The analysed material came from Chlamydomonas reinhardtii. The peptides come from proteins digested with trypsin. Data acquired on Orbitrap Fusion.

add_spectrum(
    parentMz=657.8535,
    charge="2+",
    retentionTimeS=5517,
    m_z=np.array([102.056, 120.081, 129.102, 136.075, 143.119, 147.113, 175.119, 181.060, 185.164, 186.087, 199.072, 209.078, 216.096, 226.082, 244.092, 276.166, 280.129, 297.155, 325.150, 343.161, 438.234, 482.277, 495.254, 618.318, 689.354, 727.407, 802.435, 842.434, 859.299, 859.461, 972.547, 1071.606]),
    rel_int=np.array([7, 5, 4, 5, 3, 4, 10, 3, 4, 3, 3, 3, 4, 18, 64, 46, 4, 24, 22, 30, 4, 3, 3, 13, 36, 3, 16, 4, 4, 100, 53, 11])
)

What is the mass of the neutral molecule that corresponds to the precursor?
1313.692 Da, calculated as (m/z − 1.00728) × 2.

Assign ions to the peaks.
175.119 -> y1, 276.166 -> y2, 618.318 -> y5, 689.354 -> y6, 802.435 -> y7, 859.461 -> y8, 972.547 -> y9, 1071.606 -> y10, 244.092 -> b2, 343.161 -> b3, 842.434 -> y8-NH3, 226.082 -> b2-H2O, 325.150 -> b3-H2O, 438.234 -> b4-H2O, 495.254 -> b5-H2O, 102.056 -> a1, 216.096 -> a2, 186.087 -> internal AN

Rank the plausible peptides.
ENVIGLANLDTR (confidence 99%)

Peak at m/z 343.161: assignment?
That peak, m/z 343.161, is b3: the first 3 residues (ENV), charge 1+.